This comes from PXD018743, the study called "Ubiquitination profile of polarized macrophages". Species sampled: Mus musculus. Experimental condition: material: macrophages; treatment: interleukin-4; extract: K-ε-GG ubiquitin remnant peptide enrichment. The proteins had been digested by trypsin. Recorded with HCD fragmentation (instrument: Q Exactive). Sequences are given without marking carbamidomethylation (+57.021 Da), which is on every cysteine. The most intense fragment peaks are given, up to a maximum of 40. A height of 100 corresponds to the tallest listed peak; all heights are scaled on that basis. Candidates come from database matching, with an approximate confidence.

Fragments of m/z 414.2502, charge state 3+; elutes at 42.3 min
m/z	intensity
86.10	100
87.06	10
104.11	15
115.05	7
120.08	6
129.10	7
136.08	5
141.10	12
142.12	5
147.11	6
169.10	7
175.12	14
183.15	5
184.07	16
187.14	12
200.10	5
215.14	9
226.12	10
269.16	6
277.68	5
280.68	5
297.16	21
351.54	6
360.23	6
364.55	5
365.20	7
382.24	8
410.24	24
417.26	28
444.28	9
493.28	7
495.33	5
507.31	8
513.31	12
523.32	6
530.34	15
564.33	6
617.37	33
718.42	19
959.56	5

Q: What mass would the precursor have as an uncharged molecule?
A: Subtract 1.00728 from the m/z and multiply the result by 3: 1239.729 Da.

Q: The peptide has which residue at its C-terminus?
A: Arginine, i.e. R.

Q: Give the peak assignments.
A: [(175.12, "y1"), (417.26, "y2"), (530.34, "y3"), (617.37, "y4"), (718.42, "y5"), (959.56, "y8"), (564.33, "y10(2+)"), (410.24, "b5"), (523.32, "b6"), (513.31, "y3-NH3"), (183.15, "a2"), (382.24, "a5"), (495.33, "a6"), (141.10, "internal PA-CO"), (169.10, "internal PA"), (187.14, "internal LT-CO"), (200.10, "internal AGA"), (215.14, "internal LT"), (226.12, "internal PAG"), (297.16, "internal PAGA"), (86.10, "imm(L/I)")]

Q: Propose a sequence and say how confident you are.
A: LPAGALTSIK(+114.04)R
Confidence: confident, 99%